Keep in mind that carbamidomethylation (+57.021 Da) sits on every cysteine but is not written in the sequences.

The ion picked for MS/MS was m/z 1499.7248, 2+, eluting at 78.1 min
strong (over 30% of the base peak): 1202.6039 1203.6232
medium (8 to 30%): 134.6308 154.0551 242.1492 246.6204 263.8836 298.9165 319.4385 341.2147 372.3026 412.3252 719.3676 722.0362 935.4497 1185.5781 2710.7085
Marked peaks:
719.3676 → y6+
935.4497 → y8+ +ES
1202.6039 → y11+ +PGI
242.1492 → b3+ +AAV
341.2147 → b4+ +V
1185.5781 → y11-NH3+
ID: AAVVLCMDVGFTMSNSIPGIESPFEQAK
Estimated probability: 60%
Also possible: anything else, 40%
Precursor neutral mass: 2997.435 Da

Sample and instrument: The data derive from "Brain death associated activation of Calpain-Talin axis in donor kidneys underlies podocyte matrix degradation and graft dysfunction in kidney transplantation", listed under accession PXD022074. Sample species: Homo sapiens. Biopsies homogenised in RIPA with inhibitors; pools of five per outcome separated by SDS-PAGE, lanes cut into horizontal slices, in-gel reduction, alkylation and trypsin digestion; nano-UHPLC-MS/MS on Q Exactive HF, label-free. The sample: run type: fraction series; material: kidney cortex biopsy, pooled; fraction: gel slice 09. Enzyme: trypsin. Analysis was carried out on Q Exactive HF.